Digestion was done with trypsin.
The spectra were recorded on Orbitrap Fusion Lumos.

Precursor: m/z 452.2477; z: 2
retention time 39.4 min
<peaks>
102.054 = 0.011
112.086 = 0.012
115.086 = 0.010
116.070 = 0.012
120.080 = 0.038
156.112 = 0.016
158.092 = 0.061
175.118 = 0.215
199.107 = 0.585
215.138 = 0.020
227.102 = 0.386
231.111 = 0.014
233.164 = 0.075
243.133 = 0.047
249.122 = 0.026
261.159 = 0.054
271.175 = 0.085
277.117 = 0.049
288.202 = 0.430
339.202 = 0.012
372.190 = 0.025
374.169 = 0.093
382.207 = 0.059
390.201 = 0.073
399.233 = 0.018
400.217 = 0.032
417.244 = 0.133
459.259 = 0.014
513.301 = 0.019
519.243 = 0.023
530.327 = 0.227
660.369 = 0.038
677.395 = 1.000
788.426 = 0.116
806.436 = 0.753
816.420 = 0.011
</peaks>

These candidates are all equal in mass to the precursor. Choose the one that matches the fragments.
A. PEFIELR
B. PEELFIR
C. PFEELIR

A - PEFIELR.

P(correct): 99%
Assignments:
- y1, 175.118
- y2, 288.202
- y3, 417.244
- y4, 530.327
- y5, 677.395
- y5²⁺, 339.202
- y6, 806.436
- b2, 227.102
- b3, 374.169
- y1-NH3, 158.092
- y2-NH3, 271.175
- y3-H2O, 399.233
- y3-NH3, 400.217
- y4-NH3, 513.301
- y5-NH3, 660.369
- y6-H2O, 788.426
- a2, 199.107
- internal-IE-CO, 215.138
- internal-FI-CO, 233.164
- internal-IE, 243.133
- internal-EF-CO, 249.122
- internal-FI, 261.159
- internal-EF, 277.117
- internal-EFI-H2O, 372.190
- internal-EFI, 390.201
- internal-EFIE, 519.243
- immonium E, 102.054
- immonium R-NH3, 112.086
- immonium F, 120.080